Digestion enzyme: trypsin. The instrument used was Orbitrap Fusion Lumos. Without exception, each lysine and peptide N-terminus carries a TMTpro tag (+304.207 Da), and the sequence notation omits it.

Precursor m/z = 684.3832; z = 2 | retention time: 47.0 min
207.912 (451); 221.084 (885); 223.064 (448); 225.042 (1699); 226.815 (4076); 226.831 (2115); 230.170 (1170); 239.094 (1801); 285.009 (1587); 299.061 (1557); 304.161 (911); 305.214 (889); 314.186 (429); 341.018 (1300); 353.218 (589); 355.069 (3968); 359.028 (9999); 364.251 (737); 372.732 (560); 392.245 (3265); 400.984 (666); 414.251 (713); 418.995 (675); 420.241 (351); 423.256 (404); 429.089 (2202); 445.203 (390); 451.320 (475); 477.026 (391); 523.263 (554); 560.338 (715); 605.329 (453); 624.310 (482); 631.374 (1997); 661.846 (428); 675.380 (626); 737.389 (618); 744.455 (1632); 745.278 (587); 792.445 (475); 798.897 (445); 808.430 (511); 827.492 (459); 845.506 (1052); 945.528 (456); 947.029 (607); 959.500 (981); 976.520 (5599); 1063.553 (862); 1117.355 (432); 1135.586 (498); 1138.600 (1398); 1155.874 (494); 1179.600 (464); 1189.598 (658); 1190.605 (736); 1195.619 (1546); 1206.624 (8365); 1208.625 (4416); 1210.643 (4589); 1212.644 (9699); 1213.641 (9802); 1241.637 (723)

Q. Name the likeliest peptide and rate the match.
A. SPAALTYQGR
Chance of being right: 99%

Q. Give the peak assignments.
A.
y9: 976.520
b1: 392.245
b4: 631.374
b5: 744.455
b6: 845.506
y9-NH3: 959.500
whole tag: 305.214
a1: 364.251
b3: 560.338
precursor-H2O++: 675.380
y6: 737.389
y4: 523.263
y7: 808.430
y5: 624.310
b6-H2O: 827.492

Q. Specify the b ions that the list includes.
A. b1, b3, b4, b5 and b6.